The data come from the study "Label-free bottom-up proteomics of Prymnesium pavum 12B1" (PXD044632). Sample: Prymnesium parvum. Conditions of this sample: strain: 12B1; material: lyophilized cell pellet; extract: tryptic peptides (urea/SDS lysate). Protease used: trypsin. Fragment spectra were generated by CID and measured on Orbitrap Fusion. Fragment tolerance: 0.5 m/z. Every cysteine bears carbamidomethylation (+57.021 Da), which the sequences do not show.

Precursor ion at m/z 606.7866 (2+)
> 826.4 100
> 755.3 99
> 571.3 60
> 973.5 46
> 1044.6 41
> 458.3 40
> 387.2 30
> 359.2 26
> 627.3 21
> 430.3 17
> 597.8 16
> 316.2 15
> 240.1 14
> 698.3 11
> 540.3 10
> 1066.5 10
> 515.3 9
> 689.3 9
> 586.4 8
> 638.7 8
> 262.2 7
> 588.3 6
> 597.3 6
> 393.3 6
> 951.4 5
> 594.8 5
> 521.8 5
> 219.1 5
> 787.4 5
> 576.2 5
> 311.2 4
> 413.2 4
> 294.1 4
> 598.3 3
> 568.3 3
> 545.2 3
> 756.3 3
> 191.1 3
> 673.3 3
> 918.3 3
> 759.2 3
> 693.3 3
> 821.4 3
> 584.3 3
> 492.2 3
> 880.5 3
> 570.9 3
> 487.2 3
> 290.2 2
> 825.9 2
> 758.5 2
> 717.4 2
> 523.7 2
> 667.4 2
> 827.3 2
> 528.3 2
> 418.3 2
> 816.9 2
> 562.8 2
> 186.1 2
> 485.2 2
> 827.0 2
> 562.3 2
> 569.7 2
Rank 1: APAFAGASFMDK
Match confidence: almost certain, 99%
Mods: none
Chemical formula: C55H81N13O16S
Monoisotopic mass: 1211.5645 Da
Matched intensity: 80%
Bonds covered: 11 of 11
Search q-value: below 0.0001
Species: Prymnesium parvum
Order taken from the database: none
Assignments: y8 (826.4) | y7 (755.3) | y11²⁺ (571.3) | y9 (973.5) | y10 (1044.6) | b5 (458.3) | b4 (387.2) | a4 (359.2) | y5 (627.3) | a5 (430.3) | parent-H2O²⁺ (597.8) | b3 (240.1) | y6 (698.3) | y4 (540.3) | b11 (1066.5) | b6 (515.3) | b7 (586.4) | y2 (262.2) | y3 (393.3) | b10 (951.4) | b7-H2O (568.3) | y7 13C (756.3) | b8 (673.3)